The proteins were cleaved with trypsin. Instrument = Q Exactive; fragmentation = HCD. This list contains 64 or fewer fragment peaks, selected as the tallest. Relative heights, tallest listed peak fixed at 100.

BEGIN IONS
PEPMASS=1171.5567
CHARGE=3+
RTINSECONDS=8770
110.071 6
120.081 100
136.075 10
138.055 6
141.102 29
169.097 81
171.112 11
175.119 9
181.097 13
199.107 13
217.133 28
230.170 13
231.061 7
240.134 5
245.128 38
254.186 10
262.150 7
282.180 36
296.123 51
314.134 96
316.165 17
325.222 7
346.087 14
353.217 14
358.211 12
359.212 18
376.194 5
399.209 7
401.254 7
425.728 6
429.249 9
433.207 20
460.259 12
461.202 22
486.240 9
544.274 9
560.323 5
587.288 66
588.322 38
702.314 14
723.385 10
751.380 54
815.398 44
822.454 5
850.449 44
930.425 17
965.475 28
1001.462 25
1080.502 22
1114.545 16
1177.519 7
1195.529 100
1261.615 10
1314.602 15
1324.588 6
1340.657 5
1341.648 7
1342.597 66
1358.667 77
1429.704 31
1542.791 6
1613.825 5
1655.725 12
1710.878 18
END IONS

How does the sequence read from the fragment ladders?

Neutral mass 3511.648 Da (precursor m/z 1171.5567, 3+).

y series, reading in from the C-terminus, initial value water plus a proton (19.018):
y1 175.119: +156.101 = R
y2 262.150: +87.031 = S
y3 399.209: +137.059 = H
y4 486.240: +87.031 = S
y5 587.288: +101.048 = T
y6 702.314: +115.026 = D
y7 815.398: +113.084 = L/I
y8 930.425: +115.027 = D
y9 1001.462: +71.037 = A
y10 1114.545: +113.083 = L/I
y11 1261.615: +147.070 = F
y12 1358.667: +97.052 = P
y13 1429.704: +71.037 = A
y14 1542.791: +113.087 = L/I
y15 1613.825: +71.034 = A
y16 1710.878: +97.053 = P
What is left from the last y ion to MH+: 1801.78 = an unassigned stretch

Start at 1.007 (a proton) and follow the b series from the N-terminus:
b1 359.212: +358.205 = E with the terminal +229.16
b2 460.259: +101.047 = T
b3 588.322: +128.063 = Q
b4 751.380: +163.058 = Y
b5 850.449: +99.069 = V
b6 965.475: +115.026 = D
b7 1080.502: +115.027 = D
b8 1195.529: +115.027 = D
b9 1342.597: +147.068 = F
b? 1655.725: +313.128 = an unassigned stretch

Given the precursor mass, the b ion at 1655.725 and the y ion at 1710.878 break bonds that are 147.06 apart: F

These singly charged ions give only part of the sequence: [TMT6plex]-ETQYVDDDF[gap 313.128]FPALAPFLADLDTSHSR. L is written for L/I.

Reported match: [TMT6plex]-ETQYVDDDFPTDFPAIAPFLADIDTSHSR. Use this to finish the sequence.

313.128 Da is PTD, whose residues add up to 313.127.
Peptide mass: 3511.662 Da (calculated).

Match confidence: 0.99
Fragment ions: y_1+ = 175.119, y_2+ = 262.150, y_3+ = 399.209, y_4+ = 486.240, y_5+ = 587.288, y_6+ = 702.314, y_7+ = 815.398, y_8+ = 930.425, y_9+ = 1001.462, y_10+ = 1114.545, y_11+ = 1261.615, y_12+ = 1358.667, y_13+ = 1429.704, y_14+ = 1542.791, y_15+ = 1613.825, y_16+ = 1710.878, b_1+ = 359.212, b_2+ = 460.259, b_3+ = 588.322, b_4+ = 751.380, b_5+ = 850.449, b_6+ = 965.475, b_7+ = 1080.502, b_8+ = 1195.529, b_9+ = 1342.597, b_12+ = 1655.725, y_12-H2O+ = 1340.657, y_12-NH3+ = 1341.648, b_8-H2O+ = 1177.519, b_9-H2O+ = 1324.588, a_3+ = 560.323, a_4+ = 723.385, a_5+ = 822.454, a_9+ = 1314.602, internal PA-CO = 141.102, internal PA = 169.097, internal PT-CO = 171.112, internal PT-H2O = 181.097, internal PT = 199.107, internal FP-CO = 217.133, internal DD = 231.061, internal FP = 245.128, internal PAI = 282.180, internal PTD-H2O = 296.123, internal PTD = 314.134, internal FPA = 316.165, internal DDD = 346.087, internal PAIA = 353.217, internal PFL = 358.211, internal FPAI = 429.249, internal DFPT = 461.202, internal PFLAD = 544.274, Imm-H = 110.071, Imm-F = 120.081, Imm-Y = 136.075, cleaved tag = 230.170